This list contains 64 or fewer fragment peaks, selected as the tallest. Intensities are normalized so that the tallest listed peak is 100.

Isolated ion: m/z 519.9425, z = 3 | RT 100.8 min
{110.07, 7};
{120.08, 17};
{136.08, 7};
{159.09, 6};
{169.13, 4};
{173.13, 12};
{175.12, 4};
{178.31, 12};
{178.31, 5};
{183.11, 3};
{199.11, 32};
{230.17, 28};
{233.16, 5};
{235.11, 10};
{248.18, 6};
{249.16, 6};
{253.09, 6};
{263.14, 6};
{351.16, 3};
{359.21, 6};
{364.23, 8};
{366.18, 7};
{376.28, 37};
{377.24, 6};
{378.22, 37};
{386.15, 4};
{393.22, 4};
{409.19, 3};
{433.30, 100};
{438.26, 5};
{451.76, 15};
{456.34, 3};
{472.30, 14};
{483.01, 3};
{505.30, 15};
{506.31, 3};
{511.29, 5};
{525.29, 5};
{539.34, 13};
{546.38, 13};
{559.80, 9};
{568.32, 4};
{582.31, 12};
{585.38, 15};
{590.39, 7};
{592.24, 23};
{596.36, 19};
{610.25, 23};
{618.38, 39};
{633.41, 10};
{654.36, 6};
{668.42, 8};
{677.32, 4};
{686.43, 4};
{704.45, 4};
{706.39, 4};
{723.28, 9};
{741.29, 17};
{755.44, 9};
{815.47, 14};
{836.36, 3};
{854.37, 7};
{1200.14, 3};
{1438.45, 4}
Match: EDLHDMLASLGK[TMT6plex]
Reliability: confident, 99%
Other possibilities: none
Elemental formula: C64[13C]4H113N16[15N]O22S
Theoretical neutral mass: 1556.8071 Da
Mass error: -0.9 ppm
Backbone bonds with an ion: 7 of 11
Observed mass: 1556.806 Da
Peak assignments:
m/z 376.28: y1
m/z 433.30: y2
m/z 546.38: y3
m/z 633.41: y4
m/z 704.45: y5
m/z 610.25: b5
m/z 741.29: b6
m/z 854.37: b7
m/z 592.24: b5-H2O
m/z 723.28: b6-H2O
m/z 836.36: b7-H2O
m/z 366.18: int. DLH
m/z 110.07: imm. H
m/z 230.17: intact tag

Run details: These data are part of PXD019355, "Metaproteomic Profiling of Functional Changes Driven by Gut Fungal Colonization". Sampled organism(s): Mus musculus. Gnotobiotic mice were colonized with a bacterial consortium, a fungal consortium, both, or kept germ-free to study how gut fungi change the host proteome. Jejunal tissue was analysed with TMT 6-plex labelling, with several samples mixed in each run. Recorded for this sample: material: jejunal tissue. The enzyme used for digestion was trypsin. Fragmentation by HCD; spectra measured on Orbitrap Fusion Lumos.